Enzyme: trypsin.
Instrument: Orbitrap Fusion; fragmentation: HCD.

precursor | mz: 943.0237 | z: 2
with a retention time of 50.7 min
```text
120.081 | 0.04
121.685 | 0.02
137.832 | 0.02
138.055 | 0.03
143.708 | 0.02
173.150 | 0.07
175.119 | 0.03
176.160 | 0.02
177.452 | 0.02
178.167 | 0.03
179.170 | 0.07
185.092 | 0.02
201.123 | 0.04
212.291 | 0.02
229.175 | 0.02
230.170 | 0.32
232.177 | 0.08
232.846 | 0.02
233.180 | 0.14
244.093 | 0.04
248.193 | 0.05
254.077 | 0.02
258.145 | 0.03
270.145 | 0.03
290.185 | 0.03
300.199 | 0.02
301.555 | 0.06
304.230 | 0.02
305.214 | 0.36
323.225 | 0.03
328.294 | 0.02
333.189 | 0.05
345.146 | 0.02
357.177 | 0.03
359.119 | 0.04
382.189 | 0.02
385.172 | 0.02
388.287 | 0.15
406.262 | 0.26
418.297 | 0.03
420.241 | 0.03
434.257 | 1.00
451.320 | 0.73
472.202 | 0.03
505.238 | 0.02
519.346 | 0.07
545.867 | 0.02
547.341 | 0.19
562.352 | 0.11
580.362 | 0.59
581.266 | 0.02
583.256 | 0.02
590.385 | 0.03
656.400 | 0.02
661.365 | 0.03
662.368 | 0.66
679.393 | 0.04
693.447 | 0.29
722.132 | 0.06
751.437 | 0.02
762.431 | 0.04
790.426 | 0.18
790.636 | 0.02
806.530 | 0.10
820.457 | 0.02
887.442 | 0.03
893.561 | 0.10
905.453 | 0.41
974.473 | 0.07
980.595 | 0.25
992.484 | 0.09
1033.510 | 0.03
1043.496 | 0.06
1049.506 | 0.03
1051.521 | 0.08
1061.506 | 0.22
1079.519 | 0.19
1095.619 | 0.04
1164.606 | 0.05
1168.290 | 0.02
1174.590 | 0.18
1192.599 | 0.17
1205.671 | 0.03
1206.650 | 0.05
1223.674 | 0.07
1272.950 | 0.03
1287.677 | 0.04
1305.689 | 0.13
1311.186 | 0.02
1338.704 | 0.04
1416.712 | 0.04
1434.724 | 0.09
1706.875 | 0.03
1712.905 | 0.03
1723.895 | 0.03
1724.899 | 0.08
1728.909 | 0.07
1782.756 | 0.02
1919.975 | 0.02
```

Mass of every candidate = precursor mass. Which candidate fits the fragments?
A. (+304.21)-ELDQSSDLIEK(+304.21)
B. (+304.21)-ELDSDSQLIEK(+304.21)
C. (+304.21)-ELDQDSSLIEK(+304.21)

C
Looking at matched b and y ions, we get 15 for A, 13 for B and 19 for C.

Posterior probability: 0.99
What each peak is:
ion	m/z
b1	434.257
y1	451.320
b3	662.368
y2	580.362
b5	905.453
intact tag	305.214
y3	693.447
a1	406.262
y6	980.595
b7-H2O	1061.506
b2	547.341
b7	1079.519
b8-H2O	1174.590
b4	790.426
b8	1192.599
b9	1305.689
y2-H2O	562.352
y5	893.561
y4	806.530
b10	1434.724
b6	992.484
a7	1051.521
y8	1223.674
b6-H2O	974.473
a2	519.346
a8	1164.606
y8-NH3	1206.650
int(SL)	201.123
a4	762.431
int(DQ)	244.093
b9-H2O	1287.677
int(DQD)	359.119
b10-H2O	1416.712
y9	1338.704
y7	1095.619
int(LDQ)	357.177
b5-H2O	887.442
y8-H2O	1205.671
int(LDQD)	472.202